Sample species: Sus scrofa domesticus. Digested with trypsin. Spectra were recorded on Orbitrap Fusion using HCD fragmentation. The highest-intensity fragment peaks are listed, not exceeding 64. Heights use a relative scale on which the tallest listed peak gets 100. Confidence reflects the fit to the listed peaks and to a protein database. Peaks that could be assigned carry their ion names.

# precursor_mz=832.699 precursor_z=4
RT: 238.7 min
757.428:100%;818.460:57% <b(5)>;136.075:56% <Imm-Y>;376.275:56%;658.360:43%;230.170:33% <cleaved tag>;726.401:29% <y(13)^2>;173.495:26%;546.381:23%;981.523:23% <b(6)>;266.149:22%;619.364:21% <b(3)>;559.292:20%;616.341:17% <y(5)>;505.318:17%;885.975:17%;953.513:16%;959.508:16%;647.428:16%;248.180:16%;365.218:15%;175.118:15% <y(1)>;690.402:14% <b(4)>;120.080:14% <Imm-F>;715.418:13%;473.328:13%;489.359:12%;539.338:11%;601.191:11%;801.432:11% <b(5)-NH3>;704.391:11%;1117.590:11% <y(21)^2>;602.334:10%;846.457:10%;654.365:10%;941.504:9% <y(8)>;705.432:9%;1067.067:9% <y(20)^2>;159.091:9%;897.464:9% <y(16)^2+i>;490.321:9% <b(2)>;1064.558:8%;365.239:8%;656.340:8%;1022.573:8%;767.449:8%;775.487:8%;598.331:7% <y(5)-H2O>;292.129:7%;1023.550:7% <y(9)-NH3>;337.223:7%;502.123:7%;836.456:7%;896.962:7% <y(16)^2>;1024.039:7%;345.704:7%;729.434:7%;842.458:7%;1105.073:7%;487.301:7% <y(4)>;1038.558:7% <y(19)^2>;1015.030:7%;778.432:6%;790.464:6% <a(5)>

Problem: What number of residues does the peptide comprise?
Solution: 28 residues long.

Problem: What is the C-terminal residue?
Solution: That is arginine (R).

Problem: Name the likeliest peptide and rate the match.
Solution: (tmt)-FLEAQYLTGGLIEPDTPGRVPLDEALQR [almost certain, 99%]

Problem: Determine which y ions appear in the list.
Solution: y1, y4, y5, y8, y13, y16, y19, y20 and y21.

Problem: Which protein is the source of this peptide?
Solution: Plectin (A0A8D0NHE9), residues 5146 to 5173 (other genes whose proteins hold it: 29).

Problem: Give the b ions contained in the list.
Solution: b2, b3, b4, b5 and b6.